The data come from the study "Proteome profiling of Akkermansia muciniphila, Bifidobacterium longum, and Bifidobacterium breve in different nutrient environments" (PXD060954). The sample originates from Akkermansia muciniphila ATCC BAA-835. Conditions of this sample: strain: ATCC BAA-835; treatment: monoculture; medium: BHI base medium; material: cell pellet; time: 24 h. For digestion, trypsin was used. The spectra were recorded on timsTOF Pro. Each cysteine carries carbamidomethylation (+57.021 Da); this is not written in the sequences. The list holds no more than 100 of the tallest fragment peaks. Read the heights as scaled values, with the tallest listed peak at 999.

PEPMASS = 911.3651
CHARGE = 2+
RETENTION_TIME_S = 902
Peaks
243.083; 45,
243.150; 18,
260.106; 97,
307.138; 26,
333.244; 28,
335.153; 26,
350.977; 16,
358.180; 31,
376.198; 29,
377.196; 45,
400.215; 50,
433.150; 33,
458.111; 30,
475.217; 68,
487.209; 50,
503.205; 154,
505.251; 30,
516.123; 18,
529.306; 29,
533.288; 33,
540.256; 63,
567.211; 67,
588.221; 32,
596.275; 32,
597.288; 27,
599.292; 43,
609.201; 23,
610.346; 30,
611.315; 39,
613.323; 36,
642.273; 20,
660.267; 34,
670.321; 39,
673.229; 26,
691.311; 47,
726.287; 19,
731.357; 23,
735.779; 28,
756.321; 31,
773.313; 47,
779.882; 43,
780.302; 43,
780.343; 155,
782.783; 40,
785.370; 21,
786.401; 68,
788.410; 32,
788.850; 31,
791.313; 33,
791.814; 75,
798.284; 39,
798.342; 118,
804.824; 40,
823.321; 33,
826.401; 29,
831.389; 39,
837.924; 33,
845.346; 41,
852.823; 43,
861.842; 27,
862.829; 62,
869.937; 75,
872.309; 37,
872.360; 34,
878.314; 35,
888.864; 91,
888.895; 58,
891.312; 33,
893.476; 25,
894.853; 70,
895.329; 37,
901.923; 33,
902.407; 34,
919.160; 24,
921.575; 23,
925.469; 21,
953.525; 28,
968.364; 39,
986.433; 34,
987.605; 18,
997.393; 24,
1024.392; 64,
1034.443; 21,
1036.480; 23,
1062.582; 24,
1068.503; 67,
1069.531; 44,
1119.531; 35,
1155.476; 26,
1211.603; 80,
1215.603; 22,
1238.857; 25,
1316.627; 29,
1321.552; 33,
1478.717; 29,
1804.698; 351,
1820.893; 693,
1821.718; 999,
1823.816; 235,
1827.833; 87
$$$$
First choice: VCGWYDNEW[+15.9949]GYSNR
Confidence: tentative
Neutral mass: 1820.716 Da
Peak identities: 260.106 b2, 358.180 y3-18, 376.198 y3, 503.205 b4, 596.275 y5, 660.267 y10^2+, 773.313 y12-17^2+, 780.343 y6-18, 798.342 y6, 852.823 y13-18^2+, 861.842 y13^2+, 878.314 b7-17, 895.329 b7, 1024.392 b8, 1821.718 precursor